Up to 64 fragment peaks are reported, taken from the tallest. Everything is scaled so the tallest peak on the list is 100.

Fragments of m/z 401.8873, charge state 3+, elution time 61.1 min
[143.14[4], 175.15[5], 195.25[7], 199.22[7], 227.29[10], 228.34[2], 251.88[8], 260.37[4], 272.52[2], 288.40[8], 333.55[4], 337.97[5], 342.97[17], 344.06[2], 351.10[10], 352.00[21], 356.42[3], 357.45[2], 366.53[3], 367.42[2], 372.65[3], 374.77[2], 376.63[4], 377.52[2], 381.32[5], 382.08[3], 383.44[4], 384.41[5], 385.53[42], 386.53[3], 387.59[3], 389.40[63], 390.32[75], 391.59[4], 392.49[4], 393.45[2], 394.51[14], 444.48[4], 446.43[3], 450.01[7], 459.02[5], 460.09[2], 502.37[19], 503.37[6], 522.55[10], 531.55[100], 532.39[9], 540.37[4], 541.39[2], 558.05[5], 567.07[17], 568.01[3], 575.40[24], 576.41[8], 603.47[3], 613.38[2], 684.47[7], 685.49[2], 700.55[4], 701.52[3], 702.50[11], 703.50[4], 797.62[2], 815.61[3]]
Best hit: AATH[+57.0215]YTITIR
Confidence in the match: 65%
Not ruled out: n/a
Marked peaks: b2 (143.14); y1 (175.15); y2 (288.40); b6-H2O^2 (342.97); b6^2 (352.00); y3 (389.40); b8^2 (459.02); y4 (502.37); y4 iso1 (503.37); y8-H2O^2 (522.55); y8^2 (531.55); y9^2 (567.07); y5 (603.47); b6 (702.50); b6 iso1 (703.50); b7 (815.61)

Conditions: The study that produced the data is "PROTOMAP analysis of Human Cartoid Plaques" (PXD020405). Species: Homo sapiens. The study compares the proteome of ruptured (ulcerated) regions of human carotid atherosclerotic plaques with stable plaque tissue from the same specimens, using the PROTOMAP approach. Sample details: material: carotid atherosclerotic plaque tissue; clinical group: carotid atherosclerosis; method: SDS-PAGE in-gel tryptic digest, label-free LC-MS/MS; fraction: gel band 1. Cleaved with trypsin. How were the ions fragmented? By CID. The fragment scans are low resolution (about ±0.5 m/z).